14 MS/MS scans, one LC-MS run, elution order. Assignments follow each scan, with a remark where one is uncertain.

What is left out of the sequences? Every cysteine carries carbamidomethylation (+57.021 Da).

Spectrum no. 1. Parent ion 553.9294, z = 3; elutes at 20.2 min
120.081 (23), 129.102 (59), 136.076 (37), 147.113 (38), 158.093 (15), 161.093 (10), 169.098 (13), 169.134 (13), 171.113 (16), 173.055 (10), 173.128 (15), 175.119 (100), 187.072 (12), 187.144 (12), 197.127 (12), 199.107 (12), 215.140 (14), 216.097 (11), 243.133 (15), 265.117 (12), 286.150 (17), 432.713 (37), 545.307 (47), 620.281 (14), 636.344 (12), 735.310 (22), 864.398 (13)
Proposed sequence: KNPEGLASQDGGEAMR (prob. 0.60)
Peak identities: 175.119 y1+ +R | 620.281 y6+ | 735.310 y7+ +D | 158.093 y1-NH3+

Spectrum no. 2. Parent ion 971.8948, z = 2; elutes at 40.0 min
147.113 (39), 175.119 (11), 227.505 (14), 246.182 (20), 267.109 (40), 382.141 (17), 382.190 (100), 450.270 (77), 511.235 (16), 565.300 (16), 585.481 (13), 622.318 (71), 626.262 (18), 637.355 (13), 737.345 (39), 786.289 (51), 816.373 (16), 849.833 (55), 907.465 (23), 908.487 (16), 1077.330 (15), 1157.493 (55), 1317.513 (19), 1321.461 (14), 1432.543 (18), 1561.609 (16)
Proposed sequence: unknown

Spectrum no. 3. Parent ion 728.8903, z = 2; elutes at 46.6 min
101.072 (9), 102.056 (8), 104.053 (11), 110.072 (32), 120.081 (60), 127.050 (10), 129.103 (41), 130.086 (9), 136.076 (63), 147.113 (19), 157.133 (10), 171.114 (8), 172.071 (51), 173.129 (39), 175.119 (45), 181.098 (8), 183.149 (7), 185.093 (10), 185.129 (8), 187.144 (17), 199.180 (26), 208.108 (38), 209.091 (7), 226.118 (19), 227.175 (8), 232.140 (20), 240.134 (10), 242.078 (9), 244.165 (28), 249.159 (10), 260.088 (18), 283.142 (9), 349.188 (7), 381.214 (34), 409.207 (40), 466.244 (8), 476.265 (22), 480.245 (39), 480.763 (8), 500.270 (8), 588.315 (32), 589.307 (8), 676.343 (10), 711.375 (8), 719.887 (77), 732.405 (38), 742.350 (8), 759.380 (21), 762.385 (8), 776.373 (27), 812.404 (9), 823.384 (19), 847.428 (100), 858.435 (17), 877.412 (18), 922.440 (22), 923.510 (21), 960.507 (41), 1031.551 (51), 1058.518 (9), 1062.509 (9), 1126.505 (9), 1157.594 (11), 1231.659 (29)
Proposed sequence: unknown

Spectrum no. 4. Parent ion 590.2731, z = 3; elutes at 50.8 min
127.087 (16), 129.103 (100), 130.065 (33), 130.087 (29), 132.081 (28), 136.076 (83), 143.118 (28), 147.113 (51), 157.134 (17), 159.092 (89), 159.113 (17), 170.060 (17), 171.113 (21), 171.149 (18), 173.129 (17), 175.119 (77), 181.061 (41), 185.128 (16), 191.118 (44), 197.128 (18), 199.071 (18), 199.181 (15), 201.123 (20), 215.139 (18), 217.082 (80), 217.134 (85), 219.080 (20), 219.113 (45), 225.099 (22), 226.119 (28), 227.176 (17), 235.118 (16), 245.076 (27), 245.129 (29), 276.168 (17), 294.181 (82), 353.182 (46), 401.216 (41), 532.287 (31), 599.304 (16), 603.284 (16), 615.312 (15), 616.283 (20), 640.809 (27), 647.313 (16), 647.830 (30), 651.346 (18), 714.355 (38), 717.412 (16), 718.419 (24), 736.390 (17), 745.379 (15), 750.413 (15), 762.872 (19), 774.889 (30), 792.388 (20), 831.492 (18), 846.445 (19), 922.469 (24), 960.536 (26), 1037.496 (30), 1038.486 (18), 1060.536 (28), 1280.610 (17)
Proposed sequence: none found

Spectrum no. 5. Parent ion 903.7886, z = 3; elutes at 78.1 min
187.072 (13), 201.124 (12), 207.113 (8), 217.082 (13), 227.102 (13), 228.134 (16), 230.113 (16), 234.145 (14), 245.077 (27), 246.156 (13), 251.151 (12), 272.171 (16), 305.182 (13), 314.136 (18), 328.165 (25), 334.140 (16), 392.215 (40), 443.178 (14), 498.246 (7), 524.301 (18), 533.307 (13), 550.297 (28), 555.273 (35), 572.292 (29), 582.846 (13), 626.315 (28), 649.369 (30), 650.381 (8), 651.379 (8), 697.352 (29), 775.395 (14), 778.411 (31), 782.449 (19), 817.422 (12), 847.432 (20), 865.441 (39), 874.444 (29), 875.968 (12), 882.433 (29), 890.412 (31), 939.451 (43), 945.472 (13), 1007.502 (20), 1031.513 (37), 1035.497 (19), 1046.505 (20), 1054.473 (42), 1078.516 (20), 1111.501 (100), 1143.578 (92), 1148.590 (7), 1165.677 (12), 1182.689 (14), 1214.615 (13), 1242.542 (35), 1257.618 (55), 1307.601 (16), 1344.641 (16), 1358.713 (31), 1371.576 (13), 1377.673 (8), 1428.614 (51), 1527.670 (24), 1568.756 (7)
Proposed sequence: no confident match

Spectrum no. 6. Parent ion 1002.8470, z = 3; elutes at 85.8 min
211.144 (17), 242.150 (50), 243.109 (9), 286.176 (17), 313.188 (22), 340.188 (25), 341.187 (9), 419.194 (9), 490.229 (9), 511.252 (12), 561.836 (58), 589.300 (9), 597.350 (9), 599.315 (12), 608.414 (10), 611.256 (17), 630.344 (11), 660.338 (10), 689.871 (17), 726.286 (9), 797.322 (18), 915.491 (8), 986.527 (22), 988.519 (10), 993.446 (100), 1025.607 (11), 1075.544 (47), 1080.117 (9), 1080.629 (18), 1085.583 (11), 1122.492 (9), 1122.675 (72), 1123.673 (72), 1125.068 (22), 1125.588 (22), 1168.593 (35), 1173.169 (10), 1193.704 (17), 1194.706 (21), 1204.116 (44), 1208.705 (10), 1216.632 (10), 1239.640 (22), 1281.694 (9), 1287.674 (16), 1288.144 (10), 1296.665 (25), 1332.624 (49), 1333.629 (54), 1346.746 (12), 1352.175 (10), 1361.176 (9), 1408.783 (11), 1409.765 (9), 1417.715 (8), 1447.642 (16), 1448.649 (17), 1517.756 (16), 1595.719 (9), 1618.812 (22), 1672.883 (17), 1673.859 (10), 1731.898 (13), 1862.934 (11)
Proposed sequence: no reliable match
Several fragments fit a peptide of similar m/z: AAVAFEAGKPLSIVELDVAPPQKGEVLVR (3+, m/z 1001.90): 242.150 b3+ | 313.188 b4+ | 589.300 b6+ | 660.338 b7+ | 1025.607 y9+ | 1193.704 y11+

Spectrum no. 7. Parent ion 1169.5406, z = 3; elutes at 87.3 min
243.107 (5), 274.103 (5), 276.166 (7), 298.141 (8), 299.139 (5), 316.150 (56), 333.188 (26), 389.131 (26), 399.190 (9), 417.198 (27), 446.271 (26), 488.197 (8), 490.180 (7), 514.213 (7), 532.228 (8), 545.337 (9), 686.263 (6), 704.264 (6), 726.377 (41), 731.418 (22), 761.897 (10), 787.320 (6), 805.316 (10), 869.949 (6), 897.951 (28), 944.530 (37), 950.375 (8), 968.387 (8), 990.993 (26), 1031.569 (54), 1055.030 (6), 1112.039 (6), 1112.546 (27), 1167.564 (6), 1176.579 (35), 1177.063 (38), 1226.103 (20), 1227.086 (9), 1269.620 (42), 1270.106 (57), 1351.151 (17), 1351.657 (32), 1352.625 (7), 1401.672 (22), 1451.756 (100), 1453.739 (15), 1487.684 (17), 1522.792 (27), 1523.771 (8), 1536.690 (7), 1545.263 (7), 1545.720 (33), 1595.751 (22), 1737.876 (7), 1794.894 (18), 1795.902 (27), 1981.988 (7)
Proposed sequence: not identified

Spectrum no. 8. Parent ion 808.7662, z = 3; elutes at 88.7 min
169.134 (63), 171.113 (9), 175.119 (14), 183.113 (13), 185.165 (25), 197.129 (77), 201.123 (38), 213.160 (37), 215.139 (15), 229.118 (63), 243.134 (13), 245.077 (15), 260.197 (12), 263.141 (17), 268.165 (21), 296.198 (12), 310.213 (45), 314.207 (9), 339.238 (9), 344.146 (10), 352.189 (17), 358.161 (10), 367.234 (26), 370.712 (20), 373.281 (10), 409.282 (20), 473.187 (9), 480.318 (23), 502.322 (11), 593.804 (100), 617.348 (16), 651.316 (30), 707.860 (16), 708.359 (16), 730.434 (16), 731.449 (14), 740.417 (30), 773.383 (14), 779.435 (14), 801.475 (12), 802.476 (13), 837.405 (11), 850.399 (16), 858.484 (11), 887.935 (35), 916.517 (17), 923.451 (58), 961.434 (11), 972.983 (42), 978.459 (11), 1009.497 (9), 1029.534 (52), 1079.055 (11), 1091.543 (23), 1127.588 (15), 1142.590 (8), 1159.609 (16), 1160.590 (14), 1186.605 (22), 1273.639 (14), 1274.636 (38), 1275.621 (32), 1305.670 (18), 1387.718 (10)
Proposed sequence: no confident match
Several fragments fit a peptide of similar m/z: LDIDENNALDELLK (2+, m/z 807.92): 229.118 b2+ | 260.197 y2+ | 373.281 y3+ | 502.322 y4+ | 617.348 y5+ | 730.434 y6+ | 801.475 y7+

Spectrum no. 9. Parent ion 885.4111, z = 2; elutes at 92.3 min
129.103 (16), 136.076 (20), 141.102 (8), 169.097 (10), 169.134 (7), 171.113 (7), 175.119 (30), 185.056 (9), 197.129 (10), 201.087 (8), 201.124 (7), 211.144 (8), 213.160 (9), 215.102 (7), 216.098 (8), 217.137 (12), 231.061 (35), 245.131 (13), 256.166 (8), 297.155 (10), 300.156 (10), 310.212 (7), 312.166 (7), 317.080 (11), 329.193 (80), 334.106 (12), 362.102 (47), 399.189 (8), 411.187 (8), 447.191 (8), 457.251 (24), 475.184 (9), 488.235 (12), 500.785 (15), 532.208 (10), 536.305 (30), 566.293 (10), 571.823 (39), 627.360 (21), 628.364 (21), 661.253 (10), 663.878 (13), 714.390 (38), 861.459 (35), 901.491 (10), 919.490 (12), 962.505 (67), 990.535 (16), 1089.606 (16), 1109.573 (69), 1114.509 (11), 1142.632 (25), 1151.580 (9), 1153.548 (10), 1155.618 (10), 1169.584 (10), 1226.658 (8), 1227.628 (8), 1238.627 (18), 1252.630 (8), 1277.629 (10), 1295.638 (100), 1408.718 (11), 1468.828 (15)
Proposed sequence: none found

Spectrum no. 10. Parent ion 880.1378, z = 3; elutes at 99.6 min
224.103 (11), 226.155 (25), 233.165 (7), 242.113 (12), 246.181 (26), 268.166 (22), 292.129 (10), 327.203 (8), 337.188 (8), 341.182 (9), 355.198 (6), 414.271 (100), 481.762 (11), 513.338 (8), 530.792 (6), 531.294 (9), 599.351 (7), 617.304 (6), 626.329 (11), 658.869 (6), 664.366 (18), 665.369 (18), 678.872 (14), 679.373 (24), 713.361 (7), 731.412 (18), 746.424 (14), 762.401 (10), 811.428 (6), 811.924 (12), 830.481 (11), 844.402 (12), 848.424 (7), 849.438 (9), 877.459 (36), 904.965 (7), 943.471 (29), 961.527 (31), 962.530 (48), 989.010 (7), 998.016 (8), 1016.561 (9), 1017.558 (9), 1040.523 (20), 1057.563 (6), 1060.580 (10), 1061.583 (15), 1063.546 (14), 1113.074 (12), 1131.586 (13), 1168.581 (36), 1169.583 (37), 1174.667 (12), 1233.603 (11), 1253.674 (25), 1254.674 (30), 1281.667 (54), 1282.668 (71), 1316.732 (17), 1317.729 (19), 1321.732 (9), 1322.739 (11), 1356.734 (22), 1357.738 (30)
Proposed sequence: not identified

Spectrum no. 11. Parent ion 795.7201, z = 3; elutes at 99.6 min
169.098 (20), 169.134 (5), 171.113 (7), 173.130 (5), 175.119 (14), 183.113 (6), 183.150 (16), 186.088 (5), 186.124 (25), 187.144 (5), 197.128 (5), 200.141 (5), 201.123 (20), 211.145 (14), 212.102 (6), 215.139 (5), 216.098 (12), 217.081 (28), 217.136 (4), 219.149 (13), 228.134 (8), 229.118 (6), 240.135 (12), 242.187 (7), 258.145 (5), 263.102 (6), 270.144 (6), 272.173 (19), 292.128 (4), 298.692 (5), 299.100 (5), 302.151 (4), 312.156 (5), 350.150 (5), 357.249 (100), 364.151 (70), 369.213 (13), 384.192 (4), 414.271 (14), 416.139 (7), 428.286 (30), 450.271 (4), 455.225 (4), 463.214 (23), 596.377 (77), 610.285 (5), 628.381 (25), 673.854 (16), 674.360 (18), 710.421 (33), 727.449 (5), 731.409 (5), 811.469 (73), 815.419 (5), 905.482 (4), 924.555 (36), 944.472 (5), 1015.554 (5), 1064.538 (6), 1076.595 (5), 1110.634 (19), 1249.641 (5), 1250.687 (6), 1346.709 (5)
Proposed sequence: no confident match

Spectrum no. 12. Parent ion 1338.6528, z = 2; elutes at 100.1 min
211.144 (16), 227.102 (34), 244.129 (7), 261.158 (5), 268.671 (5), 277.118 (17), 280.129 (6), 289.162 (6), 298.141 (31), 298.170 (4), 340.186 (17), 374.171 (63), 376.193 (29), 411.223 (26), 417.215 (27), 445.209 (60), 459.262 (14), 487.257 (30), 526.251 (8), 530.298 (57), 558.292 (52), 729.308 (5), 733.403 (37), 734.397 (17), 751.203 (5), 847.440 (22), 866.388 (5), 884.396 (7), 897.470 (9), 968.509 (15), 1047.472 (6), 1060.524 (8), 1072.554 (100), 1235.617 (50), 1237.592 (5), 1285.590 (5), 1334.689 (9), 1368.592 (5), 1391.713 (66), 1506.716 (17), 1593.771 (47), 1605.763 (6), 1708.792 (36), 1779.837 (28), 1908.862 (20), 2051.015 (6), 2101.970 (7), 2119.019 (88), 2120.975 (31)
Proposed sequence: no confident match

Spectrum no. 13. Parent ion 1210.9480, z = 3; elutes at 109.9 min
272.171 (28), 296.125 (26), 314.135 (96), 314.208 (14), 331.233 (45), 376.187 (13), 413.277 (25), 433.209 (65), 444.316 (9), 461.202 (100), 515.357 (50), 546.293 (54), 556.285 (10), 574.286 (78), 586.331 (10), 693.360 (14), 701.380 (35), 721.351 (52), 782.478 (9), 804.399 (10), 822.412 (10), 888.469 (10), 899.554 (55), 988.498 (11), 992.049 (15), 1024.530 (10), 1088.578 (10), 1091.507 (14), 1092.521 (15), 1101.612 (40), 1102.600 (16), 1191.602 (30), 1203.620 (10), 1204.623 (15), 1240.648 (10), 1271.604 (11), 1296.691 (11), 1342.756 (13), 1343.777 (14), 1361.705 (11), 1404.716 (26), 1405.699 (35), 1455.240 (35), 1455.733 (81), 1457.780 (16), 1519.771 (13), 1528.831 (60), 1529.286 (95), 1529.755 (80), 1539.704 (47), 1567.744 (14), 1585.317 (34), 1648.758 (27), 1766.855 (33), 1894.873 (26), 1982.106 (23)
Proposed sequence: unknown

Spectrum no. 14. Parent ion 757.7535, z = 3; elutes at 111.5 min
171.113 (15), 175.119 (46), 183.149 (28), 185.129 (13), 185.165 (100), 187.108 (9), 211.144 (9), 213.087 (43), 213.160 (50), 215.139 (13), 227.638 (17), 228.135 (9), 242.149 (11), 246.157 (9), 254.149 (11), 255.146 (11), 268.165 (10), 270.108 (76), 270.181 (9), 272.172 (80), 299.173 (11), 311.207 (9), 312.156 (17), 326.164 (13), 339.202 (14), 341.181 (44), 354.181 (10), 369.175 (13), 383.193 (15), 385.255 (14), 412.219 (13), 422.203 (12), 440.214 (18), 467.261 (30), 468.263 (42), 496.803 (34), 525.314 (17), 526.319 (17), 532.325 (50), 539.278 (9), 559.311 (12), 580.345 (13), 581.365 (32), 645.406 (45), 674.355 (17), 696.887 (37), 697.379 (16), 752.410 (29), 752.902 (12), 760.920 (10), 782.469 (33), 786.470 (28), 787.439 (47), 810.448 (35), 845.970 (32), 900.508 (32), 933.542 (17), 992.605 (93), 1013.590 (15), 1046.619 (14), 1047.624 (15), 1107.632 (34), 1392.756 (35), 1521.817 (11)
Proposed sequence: no reliable match

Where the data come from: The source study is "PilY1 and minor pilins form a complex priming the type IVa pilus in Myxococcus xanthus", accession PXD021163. The analysed material came from Myxococcus xanthus DK 1622. Protein digestion was performed with trypsin. These spectra were measured on Q Exactive.